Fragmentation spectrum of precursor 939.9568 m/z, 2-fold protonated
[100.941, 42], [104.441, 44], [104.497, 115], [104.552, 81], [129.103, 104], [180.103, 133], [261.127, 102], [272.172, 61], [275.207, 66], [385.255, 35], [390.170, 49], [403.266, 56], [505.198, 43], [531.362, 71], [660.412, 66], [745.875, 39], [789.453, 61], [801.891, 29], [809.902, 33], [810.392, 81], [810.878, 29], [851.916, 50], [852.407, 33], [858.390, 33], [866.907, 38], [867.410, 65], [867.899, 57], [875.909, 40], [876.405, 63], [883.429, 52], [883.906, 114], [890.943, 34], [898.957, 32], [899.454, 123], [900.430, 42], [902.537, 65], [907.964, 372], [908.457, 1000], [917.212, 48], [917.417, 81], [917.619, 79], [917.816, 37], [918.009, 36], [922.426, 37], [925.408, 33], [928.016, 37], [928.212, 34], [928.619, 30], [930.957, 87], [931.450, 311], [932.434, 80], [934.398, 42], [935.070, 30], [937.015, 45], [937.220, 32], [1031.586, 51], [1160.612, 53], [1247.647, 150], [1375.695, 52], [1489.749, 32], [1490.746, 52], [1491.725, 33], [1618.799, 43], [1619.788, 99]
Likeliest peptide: IM[Oxidation]ENQSEELEEKQKK
Certainty: near certain
Alternative assignments: nothing close
PTMs: oxidation on M2; Formula: C77H131N21O31S; Calculated monoisotopic mass: 1877.9041 Da; Precursor mass error: -2.7 ppm; Intensity explained: 40%; Residues the ladder does not order: none
Ion assignments: 129.103 y1-H2O | 261.127 b2 | 275.207 y2 | 385.255 y3-H2O | 390.170 b3 | 403.266 y3 | 531.362 y4 | 660.412 y5 | 789.453 y6 | 809.902 y13++ | 858.390 b14-NH3++ | 866.907 b14++ | 867.410 b14++ M+1 | 883.429 y14++ | 902.537 y7 | 907.964 parent-CH4SO++ | 930.957 parent-H2O++ | 931.450 parent-NH3++ | 1031.586 y8 | 1160.612 y9 | 1247.647 y10 | 1375.695 y11 | 1489.749 y12 | 1490.746 y12 M+1 | 1618.799 y13

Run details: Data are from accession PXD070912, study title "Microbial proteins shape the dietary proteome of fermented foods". The protease here was trypsin. Spectra were acquired by HCD fragmentation; the instrument was Orbitrap Exploris 480.